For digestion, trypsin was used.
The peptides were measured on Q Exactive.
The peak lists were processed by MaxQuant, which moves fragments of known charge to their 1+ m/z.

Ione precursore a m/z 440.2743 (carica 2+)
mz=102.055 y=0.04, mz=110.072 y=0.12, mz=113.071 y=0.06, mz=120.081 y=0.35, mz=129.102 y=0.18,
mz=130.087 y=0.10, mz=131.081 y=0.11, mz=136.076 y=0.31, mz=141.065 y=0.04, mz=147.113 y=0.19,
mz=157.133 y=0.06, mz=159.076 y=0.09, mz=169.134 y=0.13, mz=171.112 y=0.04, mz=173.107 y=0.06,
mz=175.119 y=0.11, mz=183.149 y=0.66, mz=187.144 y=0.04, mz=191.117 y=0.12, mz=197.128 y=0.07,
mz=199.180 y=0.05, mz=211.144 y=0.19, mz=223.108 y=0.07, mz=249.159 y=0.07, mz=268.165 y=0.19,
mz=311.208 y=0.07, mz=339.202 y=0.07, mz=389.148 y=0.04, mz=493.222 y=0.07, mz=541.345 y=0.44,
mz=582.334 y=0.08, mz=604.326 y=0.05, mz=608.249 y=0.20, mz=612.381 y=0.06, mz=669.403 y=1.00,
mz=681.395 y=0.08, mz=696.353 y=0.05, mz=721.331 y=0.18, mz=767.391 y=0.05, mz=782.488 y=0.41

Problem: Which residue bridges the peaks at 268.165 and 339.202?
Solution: That is a gap of 71.037, so it matches alanine (A) (residue mass 71.037).

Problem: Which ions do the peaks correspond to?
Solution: {"internal PV-CO": 169.134, "internal LG": 171.112, "y1+": 175.119, "a2+": 183.149, "internal PV": 197.128, "b2+": 211.144, "b3+": 268.165, "a4+": 311.208, "b4+": 339.202, "y5+": 541.345, "y6+": 612.381, "y7+": 669.403, "y8+": 782.488}

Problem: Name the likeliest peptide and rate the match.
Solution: PLGAPVVAR
Estimated confidence: 0.99

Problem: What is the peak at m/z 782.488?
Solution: Assignment for m/z 782.488: y8+, i.e. the last 8 residues (LGAPVVAR), charge 1+.

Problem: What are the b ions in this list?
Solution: b2, b3 and b4.

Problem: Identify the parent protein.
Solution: Titin isoform X1 (ttn.2, A0AC58GHF7), residues 24079 to 24087.

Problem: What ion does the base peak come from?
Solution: Peak m/z 669.403 -> y7+: the last 7 residues (GAPVVAR), charge 1+.